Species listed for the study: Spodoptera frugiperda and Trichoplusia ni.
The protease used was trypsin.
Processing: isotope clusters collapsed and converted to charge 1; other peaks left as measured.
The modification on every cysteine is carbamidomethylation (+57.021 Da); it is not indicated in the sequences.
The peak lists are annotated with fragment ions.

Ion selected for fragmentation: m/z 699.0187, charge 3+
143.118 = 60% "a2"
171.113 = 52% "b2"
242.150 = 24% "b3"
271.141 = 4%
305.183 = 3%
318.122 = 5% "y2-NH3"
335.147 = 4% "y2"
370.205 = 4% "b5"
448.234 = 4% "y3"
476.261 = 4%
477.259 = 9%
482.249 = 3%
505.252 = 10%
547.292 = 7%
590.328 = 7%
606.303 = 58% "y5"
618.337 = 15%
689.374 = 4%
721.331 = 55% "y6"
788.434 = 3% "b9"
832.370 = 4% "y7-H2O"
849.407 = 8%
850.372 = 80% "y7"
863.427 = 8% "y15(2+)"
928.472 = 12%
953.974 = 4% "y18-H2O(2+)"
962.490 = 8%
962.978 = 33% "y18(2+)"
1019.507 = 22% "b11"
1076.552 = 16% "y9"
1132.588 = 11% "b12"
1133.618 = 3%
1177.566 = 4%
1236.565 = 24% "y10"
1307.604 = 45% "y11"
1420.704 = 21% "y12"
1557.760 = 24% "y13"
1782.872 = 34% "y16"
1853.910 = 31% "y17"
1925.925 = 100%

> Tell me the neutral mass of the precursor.
The neutral mass is 2094.034 Da, from (m/z − 1.00728) × 3.

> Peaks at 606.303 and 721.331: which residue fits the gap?
The spacing comes out at 115.028. That corresponds to aspartate (D), residue mass 115.027.

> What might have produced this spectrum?
#1 AVAAGPAHIACLLEDGTICR - almost certain

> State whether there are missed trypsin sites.
Zero.

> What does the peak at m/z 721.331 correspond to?
m/z 721.331 is labelled y6, which refers to the last 6 residues (DGTICR), charge 1+.

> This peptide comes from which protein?
HECT-type E3 ubiquitin transferase (LOC118262707, A0A9R0CUZ7, Spodoptera frugiperda), residues 49 to 68 (other genes whose proteins hold it: 2).